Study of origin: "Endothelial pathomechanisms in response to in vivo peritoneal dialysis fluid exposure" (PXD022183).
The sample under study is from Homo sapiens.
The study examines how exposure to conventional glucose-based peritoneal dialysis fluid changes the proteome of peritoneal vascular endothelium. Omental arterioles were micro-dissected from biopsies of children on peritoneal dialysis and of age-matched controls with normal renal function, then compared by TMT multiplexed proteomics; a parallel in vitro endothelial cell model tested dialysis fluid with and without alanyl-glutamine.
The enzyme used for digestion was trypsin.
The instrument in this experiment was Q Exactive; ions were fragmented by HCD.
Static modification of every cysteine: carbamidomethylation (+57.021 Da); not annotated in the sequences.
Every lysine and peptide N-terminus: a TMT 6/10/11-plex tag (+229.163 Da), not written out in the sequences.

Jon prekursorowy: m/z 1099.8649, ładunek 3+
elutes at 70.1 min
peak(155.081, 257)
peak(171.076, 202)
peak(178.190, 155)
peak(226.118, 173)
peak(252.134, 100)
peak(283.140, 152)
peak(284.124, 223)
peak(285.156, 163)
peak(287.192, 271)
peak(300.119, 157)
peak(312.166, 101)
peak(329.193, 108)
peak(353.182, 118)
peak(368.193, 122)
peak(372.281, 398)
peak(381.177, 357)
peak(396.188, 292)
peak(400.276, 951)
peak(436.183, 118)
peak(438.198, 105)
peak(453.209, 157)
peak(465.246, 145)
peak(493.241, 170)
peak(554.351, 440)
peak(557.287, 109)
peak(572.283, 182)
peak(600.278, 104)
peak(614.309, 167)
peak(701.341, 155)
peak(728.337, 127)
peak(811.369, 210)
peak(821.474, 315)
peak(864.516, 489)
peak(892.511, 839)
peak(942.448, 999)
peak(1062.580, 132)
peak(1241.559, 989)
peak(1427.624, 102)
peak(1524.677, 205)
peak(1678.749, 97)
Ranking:
- GLPGPP(ox)GAP(ox)GPQGFQGPPGEP(ox)GEP(ox)GASGPMGPR [70%]
- another sequence or form [30%]
Neutral mass: 3296.573 Da
Peak labels: 155.081 = int PG; 171.076 = int P(ox)G; 226.118 = int PQ; 252.134 = int PGP; 283.140 = int GPQ; 284.124 = int PGE; 287.192 = b1; 300.119 = int GEP(ox); 312.166 = y3-NH3; 329.193 = y3; 372.281 = a2; 381.177 = int PPGE; 396.188 = int P(ox)GPQ; 400.276 = b2; 453.209 = int P(ox)GPQG; 493.241 = int PGPP(ox)GA; 554.351 = b4; 557.287 = y5; 600.278 = int P(ox)GPQGF; 614.309 = y6; 701.341 = y7; 811.369 = y17^2+; 821.474 = b7; 864.516 = a8; 892.511 = b8; 942.448 = y10; 1062.580 = b10; 1241.559 = y13; 1427.624 = y15; 1524.677 = y16; 1678.749 = y18